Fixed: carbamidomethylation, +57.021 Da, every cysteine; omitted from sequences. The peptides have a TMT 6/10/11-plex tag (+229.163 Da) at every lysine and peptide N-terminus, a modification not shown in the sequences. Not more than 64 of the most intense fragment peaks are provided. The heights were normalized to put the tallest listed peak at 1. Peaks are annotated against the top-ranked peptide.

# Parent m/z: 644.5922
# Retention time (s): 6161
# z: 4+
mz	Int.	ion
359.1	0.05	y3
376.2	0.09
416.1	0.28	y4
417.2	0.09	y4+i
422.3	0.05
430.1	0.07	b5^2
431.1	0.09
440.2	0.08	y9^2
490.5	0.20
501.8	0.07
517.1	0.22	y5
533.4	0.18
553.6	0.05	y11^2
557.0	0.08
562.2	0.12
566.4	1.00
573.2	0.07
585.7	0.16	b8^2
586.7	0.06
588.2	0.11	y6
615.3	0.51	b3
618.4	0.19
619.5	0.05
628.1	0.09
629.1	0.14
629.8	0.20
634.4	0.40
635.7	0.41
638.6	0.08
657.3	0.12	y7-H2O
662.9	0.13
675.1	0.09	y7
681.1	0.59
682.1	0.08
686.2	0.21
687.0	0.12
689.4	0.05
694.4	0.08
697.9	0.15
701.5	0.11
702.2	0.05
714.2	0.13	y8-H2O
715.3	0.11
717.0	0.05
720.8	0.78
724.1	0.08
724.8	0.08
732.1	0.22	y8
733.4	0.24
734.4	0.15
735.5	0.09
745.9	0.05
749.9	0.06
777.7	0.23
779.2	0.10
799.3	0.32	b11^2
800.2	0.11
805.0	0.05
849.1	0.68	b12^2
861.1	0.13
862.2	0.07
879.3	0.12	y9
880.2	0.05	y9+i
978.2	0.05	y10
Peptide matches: {"NRDEDPTLLWQVFGSATGLAR": 0.99}
Precursor mass error: +0.1 ppm | Intensity explained: 31% | Bond coverage: 12 of 20 | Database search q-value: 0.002 | Taxon: Mus musculus

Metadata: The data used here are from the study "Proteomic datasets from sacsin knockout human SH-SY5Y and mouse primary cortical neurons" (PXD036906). Sample from Mus musculus. Enzyme: trypsin. The data were collected using CID fragmentation. Low-resolution MS/MS; allow 0.5 m/z on fragment masses.